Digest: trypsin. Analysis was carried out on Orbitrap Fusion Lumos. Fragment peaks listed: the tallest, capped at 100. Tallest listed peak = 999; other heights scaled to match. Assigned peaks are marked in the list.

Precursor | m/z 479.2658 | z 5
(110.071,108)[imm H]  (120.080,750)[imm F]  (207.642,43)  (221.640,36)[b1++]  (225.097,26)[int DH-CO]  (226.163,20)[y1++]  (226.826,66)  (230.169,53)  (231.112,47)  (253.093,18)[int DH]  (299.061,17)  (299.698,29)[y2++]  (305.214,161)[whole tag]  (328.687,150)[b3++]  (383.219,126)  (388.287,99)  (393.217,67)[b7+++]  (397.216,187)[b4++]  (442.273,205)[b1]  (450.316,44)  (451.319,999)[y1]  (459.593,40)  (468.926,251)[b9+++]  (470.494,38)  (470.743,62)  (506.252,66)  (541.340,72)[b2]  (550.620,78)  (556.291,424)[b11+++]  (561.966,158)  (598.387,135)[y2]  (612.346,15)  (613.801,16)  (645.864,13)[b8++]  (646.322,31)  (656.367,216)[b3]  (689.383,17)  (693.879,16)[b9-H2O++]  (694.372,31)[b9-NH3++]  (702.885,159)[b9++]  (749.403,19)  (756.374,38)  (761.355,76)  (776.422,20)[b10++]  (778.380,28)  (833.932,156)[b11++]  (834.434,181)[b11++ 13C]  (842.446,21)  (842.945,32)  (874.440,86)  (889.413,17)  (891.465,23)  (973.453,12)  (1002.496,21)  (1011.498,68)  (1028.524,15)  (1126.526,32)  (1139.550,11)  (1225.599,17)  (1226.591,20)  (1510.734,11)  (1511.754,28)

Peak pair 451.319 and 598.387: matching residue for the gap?
gap=147.068; residue=phenylalanine (F); residue mass=147.068

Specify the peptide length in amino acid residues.
It has 14 residues.

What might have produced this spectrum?
- [+304.2071]-HVDHLDRLNFDQFK[+304.2071] - 0.99

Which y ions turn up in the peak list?
y1 and y2.

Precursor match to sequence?
Calculated m/z: 479.2662; error: -0.8 ppm.

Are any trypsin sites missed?
1 left uncut: after R7.